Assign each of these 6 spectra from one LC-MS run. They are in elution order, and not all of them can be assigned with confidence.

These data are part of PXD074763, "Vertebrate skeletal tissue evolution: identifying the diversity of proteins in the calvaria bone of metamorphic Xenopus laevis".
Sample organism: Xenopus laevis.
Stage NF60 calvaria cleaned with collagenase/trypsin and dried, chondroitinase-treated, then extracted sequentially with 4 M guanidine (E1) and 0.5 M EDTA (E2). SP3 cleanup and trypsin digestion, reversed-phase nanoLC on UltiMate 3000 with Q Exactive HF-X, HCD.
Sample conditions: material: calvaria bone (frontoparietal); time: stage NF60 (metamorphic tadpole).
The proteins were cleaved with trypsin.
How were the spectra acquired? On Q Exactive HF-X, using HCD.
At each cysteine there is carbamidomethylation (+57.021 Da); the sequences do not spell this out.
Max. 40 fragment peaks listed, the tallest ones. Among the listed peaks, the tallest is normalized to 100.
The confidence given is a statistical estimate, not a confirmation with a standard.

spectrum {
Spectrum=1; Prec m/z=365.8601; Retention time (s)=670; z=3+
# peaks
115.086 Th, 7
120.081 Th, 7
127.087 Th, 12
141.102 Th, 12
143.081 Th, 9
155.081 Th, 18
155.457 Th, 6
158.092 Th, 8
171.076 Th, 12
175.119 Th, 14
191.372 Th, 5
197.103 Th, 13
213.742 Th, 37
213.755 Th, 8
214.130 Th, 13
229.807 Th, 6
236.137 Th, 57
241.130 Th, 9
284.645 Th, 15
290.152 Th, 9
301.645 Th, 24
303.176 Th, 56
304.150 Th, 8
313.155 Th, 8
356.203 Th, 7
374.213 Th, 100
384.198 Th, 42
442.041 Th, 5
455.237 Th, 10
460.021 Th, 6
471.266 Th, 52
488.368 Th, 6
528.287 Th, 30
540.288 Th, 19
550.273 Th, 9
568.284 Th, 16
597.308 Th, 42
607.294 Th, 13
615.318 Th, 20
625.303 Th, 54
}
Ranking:
- GRP[Oxidation]GPSGPAGAR - 75%
What each peak is: 127.09 -> internal GP-CO; 143.08 -> internal P[Oxidation]G-CO; 155.08 -> internal GP; 158.09 -> y1-NH3; 171.08 -> internal P[Oxidation]G; 175.12 -> y1; 197.10 -> b2-NH3; 214.13 -> b2; 236.14 -> y5++; 241.13 -> b5++; 284.65 -> b6++; 303.18 -> y3; 304.15 -> b7-H2O++; 313.16 -> b7++; 356.20 -> y4-H2O; 374.21 -> y4; 384.20 -> b4; 471.27 -> y5; 528.29 -> y6; 540.29 -> a6; 550.27 -> b6-H2O; 568.28 -> b6; 597.31 -> y7-H2O; 607.29 -> b7-H2O; 615.32 -> y7; 625.30 -> b7

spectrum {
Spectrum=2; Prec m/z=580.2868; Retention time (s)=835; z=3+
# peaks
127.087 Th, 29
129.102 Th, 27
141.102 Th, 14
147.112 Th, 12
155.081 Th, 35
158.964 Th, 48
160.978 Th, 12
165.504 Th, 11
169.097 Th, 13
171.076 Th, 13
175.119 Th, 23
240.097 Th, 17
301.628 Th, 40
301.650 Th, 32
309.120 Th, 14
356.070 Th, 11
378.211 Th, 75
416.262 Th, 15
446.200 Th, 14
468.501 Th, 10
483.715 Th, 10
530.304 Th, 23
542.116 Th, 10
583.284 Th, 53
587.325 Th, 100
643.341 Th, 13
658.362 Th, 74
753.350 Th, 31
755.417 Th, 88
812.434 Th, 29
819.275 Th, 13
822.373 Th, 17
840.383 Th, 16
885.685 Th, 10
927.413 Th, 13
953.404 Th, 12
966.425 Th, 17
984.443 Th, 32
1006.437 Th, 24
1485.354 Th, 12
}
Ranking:
- KGPNGEP[Oxidation]GSSGPAGNAGIR - 75%
What each peak is: 127.09 -> internal GP-CO; 155.08 -> internal GP; 169.10 -> b2-NH3; 171.08 -> internal P[Oxidation]G; 175.12 -> y1; 378.21 -> y8++; 416.26 -> y4; 483.72 -> b11-H2O++; 530.30 -> y5; 583.28 -> b6; 587.33 -> y6; 658.36 -> y7; 753.35 -> b8; 755.42 -> y8; 812.43 -> y9; 822.37 -> b9-H2O; 840.38 -> b9; 927.41 -> b10; 966.43 -> b11-H2O; 984.44 -> b11

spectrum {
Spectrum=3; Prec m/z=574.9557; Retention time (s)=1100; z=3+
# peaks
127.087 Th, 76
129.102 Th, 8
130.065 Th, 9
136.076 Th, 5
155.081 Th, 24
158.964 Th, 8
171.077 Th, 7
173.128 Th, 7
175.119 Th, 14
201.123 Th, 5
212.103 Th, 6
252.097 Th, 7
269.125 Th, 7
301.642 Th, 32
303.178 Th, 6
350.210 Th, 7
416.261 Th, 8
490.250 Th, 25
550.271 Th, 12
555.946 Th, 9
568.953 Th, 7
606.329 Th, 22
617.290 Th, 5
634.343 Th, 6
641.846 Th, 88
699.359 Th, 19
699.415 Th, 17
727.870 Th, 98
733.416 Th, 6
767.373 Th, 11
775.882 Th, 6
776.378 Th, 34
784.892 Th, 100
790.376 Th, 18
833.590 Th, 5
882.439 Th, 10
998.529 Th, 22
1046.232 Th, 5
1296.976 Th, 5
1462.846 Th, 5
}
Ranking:
- GPNGDAGRP[Oxidation]GEP[Oxidation]GLLGAR - 70%
What each peak is: 127.09 -> a2; 155.08 -> b2; 171.08 -> internal P[Oxidation]G; 175.12 -> y1; 212.10 -> internal PN; 252.10 -> b3-NH3; 269.13 -> b3; 303.18 -> y3; 350.21 -> y7++; 416.26 -> y4; 555.95 -> y17+++; 568.95 -> precursor-H2O+++; 606.33 -> y12++; 641.85 -> y13++; 699.36 -> y14++; 699.42 -> y7; 727.87 -> y15++; 775.88 -> y16-H2O++; 776.38 -> y16-NH3++; 784.89 -> y16++; 998.53 -> y10

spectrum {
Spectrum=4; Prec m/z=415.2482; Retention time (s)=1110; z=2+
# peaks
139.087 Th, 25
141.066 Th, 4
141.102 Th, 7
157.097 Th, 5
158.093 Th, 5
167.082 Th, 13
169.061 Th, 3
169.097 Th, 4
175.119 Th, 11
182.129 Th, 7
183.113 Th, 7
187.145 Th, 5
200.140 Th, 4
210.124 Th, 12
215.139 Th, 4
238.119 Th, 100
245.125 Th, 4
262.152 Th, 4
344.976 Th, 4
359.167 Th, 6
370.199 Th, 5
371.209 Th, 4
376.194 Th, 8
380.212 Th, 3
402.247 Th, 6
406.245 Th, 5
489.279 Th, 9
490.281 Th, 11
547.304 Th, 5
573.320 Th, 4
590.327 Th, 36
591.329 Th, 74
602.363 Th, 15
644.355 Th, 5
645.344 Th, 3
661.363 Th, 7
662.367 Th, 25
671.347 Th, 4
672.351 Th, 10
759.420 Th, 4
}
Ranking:
- NLIQSVR - 45%
- VQILSNR - 15%
- GAVSQLVR - 10%
The evidence is split between these peptides.
What each peak is, assuming the first: 158.09 -> y1-NH3; 175.12 -> y1; 200.14 -> a2; 210.12 -> b2-H2O; 406.25 -> precursor-H2O++; 489.28 -> y4; 602.36 -> y5

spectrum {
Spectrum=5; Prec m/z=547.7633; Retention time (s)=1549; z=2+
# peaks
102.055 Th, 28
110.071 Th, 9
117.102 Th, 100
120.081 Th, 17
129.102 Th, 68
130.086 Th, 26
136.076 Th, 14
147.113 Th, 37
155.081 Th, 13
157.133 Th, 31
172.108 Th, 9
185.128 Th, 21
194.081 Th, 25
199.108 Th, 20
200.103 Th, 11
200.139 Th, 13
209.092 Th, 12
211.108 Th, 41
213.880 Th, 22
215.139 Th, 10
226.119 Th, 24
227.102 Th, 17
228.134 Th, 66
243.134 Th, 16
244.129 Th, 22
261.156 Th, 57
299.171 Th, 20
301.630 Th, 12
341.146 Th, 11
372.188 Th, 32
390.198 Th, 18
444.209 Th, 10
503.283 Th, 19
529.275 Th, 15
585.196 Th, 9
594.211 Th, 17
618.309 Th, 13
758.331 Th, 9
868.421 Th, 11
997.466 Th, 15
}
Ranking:
- PEETCALFK - 70%
What each peak is: 102.06 -> immonium E; 120.08 -> immonium F; 129.10 -> y1-H2O; 130.09 -> y1-NH3; 147.11 -> y1; 199.11 -> a2; 209.09 -> b2-H2O; 227.10 -> b2; 868.42 -> y7; 997.47 -> y8

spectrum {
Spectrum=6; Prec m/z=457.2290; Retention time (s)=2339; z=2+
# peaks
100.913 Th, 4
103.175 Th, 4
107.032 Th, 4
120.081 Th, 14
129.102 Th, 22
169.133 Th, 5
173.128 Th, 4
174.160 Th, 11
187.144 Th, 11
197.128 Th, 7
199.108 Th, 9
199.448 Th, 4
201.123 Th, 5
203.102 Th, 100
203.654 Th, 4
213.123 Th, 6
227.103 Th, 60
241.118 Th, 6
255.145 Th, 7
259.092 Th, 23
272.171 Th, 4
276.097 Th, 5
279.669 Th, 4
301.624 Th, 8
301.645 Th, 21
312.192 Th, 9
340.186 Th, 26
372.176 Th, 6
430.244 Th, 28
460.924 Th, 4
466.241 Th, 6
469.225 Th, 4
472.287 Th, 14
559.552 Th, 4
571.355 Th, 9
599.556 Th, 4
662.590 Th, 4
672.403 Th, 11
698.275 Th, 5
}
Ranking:
- EEIPEIPS - 95%
What each peak is: 203.10 -> y2; 259.09 -> b2; 340.19 -> internal EIP; 372.18 -> b3; 469.23 -> b4